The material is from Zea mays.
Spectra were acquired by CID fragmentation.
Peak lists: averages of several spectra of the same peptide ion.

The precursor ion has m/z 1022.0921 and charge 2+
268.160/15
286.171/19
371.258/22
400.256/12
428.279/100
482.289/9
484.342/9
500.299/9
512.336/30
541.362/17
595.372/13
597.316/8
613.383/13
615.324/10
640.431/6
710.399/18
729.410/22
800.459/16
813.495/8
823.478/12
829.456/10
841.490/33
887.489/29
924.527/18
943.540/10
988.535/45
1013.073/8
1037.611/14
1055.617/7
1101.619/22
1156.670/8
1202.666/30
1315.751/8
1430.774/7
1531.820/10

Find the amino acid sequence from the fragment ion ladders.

Precursor: m/z 1022.0921; charge: 2+; neutral mass: 2042.170 Da.

Reading the y ions from the C-terminus, with water plus a proton (19.018) as the start:
y? 428.279: +409.261 = a stretch of undetermined residues
y? 541.362: +113.083 = L/I
y? 640.431: +99.069 = V
y? 800.459: +160.028 = maybe C + G; order not shown
y? 887.489: +87.030 = S
y? 988.535: +101.046 = T
y? 1101.619: +113.084 = L/I
y? 1202.666: +101.047 = T
y? 1315.751: +113.085 = L/I
y? 1430.774: +115.023 = D
y? 1531.820: +101.046 = T
From the final y ion to the full peptide (MH+): 511.36 = a stretch of undetermined residues

Stepping through the b ions from the N-terminus, beginning from a proton (1.007):
b? 286.171: +285.164 = maybe V + W; order not shown
b? 512.336: +226.165 = maybe L/I + L/I
b? 613.383: +101.047 = T
b? 841.490: +228.107 = maybe D + L/I, or E + V, or M + P; order not shown
b? 1055.617: +214.127 = maybe L/I + T; order not shown
b? 1156.670: +101.053 = T

That gives [285.164][226.165]TDLTLTS[160.028]VL[409.261]; these steps do not settle the rest. L stands for leucine or isoleucine, which have the same mass.

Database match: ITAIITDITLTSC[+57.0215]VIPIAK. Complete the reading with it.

ITA accounts for the 285.164 gap (calc. 285.169).
II accounts for the 226.165 gap (calc. 226.168).
C[+57.0215] accounts for the 160.028 gap (calc. 160.031).
PIAK accounts for the 409.261 gap (calc. 409.269).
Total: 2042.170 Da calculated, 2042.170 Da from the precursor.

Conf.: 0.99
Fragment ions: 268.160 -> b(3)-H2O | 286.171 -> b(3) | 428.279 -> y(4) | 484.342 -> a(5) | 512.336 -> b(5) | 541.362 -> y(5) | 595.372 -> b(6)-H2O | 613.383 -> b(6) | 640.431 -> y(6) | 710.399 -> b(7)-H2O | 800.459 -> y(7) | 813.495 -> a(8) | 823.478 -> b(8)-H2O | 841.490 -> b(8) | 887.489 -> y(8) | 924.527 -> b(9)-H2O | 988.535 -> y(9) | 1013.073 -> precursor-H2O++ | 1037.611 -> b(10)-H2O | 1055.617 -> b(10) | 1101.619 -> y(10) | 1156.670 -> b(11) | 1202.666 -> y(11) | 1315.751 -> y(12) | 1430.774 -> y(13) | 1531.820 -> y(14)